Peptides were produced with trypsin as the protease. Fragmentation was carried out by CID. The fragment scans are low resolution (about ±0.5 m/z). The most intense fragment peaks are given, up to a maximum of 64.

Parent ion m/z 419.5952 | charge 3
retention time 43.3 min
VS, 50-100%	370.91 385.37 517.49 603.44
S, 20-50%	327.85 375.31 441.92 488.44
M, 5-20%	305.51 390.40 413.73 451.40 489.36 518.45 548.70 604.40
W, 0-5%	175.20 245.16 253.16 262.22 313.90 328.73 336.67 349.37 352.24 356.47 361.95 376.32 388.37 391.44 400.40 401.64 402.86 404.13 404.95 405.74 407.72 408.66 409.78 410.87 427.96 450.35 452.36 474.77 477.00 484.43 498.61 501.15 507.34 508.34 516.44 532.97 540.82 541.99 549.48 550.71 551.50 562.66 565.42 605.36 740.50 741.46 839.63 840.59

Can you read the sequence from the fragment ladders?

Precursor m/z 419.5952, charge 3+, neutral mass 1255.764 Da.

y series | from C-terminus | start H2O + H+ (19.018):
y2 262.22: +243.20 = a gap, perhaps D + Q, or E + N, or G + W, or R + S
y3 375.31: +113.09 = L/I
y4 488.44: +113.13 = L/I
y5 603.44: +115.00 = D
y6 740.50: +137.06 = H
y7 839.63: +99.13 = V
Gap between the last y ion and the whole peptide (MH+): 417.14 = L/I with the terminal +304.21

So far the sequence reads [TMTpro]-LVHDLL[gap 243.20], with masses in place of the unread parts. Any L could be I.

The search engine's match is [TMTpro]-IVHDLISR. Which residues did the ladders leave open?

243.20: SR, 243.133 by calculation
The whole peptide comes to 1255.757 Da, against 1255.764 measured.

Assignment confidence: confident, 99%
Fragment assignments:
b4++ 385.37
b2 517.49
y5 603.44
y6++ 370.91
b3++ 327.85
y4 488.44
y3 375.31
b5++ 441.92
precursor-H2O+++ 413.73
y5 M+1 604.40
a1 390.40
b2 M+1 518.45
y4 M+1 489.36
y6 740.50
y2 262.22
b6++ 498.61
y7 839.63
y6 M+1 741.46
y7 M+1 840.59